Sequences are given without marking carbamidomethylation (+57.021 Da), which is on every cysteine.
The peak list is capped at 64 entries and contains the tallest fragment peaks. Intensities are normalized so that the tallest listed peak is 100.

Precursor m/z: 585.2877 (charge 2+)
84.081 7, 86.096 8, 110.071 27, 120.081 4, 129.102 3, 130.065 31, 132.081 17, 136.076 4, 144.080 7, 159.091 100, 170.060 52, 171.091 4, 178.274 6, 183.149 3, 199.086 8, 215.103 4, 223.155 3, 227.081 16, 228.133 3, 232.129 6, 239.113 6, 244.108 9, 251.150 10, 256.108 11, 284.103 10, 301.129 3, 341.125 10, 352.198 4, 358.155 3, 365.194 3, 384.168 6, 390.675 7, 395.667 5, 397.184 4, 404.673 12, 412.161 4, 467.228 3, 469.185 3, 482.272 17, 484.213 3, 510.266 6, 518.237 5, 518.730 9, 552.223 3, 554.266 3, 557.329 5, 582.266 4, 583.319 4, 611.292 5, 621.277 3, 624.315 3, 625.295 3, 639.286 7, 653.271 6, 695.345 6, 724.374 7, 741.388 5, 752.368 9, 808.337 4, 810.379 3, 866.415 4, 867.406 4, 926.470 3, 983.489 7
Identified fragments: no assignments
Peptide call: none found
Observed mass: 1168.561 Da

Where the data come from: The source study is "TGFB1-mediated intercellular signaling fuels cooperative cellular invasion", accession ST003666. Sample species: Homo sapiens. Conditions of this sample: material: conditioned medium; strain: follower subpopulation. The digestion used trypsin. Instrument: Thermo Orbitrap Fusion Lumos Tribrid (fragmentation by HCD).